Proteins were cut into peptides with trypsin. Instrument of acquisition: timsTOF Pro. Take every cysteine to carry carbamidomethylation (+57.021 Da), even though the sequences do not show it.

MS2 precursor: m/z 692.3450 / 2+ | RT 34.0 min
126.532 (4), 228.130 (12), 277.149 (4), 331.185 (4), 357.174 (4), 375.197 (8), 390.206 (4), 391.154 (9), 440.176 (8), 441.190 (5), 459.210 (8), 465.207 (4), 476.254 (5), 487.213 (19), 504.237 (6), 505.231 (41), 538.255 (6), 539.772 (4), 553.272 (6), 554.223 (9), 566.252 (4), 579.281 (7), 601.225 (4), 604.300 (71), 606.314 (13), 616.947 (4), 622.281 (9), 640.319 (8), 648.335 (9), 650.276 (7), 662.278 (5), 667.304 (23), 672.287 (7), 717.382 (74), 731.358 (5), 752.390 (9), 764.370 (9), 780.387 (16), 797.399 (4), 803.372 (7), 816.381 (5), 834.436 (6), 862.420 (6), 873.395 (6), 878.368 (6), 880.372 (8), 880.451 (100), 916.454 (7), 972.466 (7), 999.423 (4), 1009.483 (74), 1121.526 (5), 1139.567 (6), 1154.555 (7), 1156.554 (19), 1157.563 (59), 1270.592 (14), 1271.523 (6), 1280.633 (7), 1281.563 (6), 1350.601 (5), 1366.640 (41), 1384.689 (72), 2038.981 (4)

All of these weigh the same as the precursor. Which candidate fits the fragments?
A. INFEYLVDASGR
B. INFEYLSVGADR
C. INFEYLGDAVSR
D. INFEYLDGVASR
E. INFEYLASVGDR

A (INFEYLVDASGR). The b and y ion matches total 13 for A, 11 for B, 11 for C, 11 for D and 11 for E.

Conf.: confident
What each peak is: y(4) (390.206), y(5) (505.231), y(6) (604.300), y(7) (717.382), y(8) (880.451), y(9) (1009.483), y(10) (1156.554), y(11) (1270.592), b(2) (228.130), b(3) (375.197), b(4) (504.237), b(5) (667.304), b(6) (780.387), b(4)-NH3 (487.213), b(5)-NH3 (650.276), b(7)-NH3 (862.420), a(6) (752.390), int FEY (440.176), int NFEY (554.223)